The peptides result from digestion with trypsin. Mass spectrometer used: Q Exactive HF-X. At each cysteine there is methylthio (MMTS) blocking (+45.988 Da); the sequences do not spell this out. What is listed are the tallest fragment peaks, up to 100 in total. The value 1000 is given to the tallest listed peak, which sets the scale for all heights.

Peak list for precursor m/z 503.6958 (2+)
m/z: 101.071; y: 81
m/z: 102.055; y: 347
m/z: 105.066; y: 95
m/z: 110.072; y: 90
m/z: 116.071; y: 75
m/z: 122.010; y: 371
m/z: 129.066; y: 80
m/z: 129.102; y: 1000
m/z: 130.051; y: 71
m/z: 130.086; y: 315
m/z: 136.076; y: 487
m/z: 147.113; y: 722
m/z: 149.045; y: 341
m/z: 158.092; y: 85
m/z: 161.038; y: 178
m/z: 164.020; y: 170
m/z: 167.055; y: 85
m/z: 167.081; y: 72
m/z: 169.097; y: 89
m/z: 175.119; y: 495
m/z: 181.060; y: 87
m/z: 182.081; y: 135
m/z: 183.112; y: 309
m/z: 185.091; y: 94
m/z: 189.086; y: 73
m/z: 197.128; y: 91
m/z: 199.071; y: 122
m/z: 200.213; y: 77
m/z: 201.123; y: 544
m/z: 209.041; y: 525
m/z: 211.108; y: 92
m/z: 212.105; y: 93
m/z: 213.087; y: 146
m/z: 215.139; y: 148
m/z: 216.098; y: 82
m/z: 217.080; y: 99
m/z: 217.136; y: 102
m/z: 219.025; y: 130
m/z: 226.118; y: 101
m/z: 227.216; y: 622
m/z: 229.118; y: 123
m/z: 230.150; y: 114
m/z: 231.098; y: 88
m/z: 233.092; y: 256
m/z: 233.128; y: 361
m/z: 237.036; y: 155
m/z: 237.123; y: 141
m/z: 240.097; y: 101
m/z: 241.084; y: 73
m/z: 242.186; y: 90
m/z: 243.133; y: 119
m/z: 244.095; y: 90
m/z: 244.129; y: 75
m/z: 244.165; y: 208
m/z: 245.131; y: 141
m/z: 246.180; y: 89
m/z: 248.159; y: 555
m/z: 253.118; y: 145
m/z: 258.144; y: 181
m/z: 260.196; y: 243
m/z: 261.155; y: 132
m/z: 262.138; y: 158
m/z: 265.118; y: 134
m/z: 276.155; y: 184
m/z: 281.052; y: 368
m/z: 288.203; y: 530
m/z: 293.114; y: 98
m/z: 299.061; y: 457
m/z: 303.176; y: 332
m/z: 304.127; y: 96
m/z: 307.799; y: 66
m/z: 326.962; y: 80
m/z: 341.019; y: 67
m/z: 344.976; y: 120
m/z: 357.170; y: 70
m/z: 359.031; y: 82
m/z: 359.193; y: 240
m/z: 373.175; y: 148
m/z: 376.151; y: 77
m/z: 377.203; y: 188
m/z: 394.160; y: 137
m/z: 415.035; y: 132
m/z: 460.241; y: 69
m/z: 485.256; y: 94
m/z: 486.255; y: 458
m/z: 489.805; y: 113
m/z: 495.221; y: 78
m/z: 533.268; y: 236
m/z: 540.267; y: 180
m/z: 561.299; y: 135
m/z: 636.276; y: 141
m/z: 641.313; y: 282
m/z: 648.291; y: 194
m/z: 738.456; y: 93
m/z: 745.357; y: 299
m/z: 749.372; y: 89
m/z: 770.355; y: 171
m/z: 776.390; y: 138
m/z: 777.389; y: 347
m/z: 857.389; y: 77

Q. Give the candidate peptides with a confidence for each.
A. CSETYETK (very high, 99%)

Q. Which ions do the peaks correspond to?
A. 129.10 y1-H2O; 147.11 y1; 248.16 y2; 209.04 a2; 136.08 Y immonium; 122.01 a1; 102.06 E immonium; 130.09 y1-NH3; 641.31 y5; 359.19 y3-H2O; 377.20 y3; 540.27 y4; 770.36 y6; 237.04 b2; 394.16 internal-ETY; 219.03 b2-H2O; 230.15 y2-H2O; 376.15 internal-ETY-H2O; 857.39 y7

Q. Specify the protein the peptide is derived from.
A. SUN domain-containing protein 1 (SUN1, O94901), residues 630 to 637 (other genes whose proteins hold it: 1).

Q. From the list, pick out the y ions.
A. y1, y2, y3, y4, y5, y6 and y7.

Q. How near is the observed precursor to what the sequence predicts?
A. The calculated m/z equals 503.6964; accordingly, the error equals -1.3 ppm.

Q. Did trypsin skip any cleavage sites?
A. No missed cleavages.